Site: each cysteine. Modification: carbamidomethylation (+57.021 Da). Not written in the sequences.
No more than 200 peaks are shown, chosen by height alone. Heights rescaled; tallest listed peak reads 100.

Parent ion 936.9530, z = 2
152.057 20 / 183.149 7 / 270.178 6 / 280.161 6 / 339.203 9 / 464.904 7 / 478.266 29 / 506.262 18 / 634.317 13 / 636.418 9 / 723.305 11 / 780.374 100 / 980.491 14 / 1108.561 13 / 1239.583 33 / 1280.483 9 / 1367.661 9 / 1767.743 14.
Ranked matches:
* (pyro)-QPSPIQMQSIPFMTER (high, 90%)
Modified residues: cyclisation to pyroglutamate on the N-terminus | Monoisotopic mass: 1871.8910 Da | Share of listed intensity explained: 73% | Source protein: Probable ATP-dependent RNA helicase DDX52 (ddx-52, Q21736) | Position in protein: 148-163 | Taxon: Caenorhabditis elegans | Measured neutral mass: 1871.891 Da | Order not fixed by the main ion series: Q1-I5, S9-I10, P11-R16
What each peak is: 339.203 -> internal PIQ, 478.266 -> a5, 506.262 -> b5, 634.317 -> b6, 780.374 -> y6, 980.491 -> y8, 1108.561 -> y9, 1239.583 -> y10, 1367.661 -> y11

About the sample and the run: Sample: Caenorhabditis elegans. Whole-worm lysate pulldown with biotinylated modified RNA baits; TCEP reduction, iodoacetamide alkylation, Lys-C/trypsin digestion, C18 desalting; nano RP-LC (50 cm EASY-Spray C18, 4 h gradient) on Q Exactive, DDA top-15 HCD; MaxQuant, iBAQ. Experimental condition: material: whole worm lysate, RNA bait pulldown; time: gravid adult; medium: NGM plates with E. coli HB101. Proteolysis was carried out with trypsin. The spectra were recorded on Q Exactive. Peaks come from MaxQuant's processed lists, in which most multiply charged fragments are given as 1+.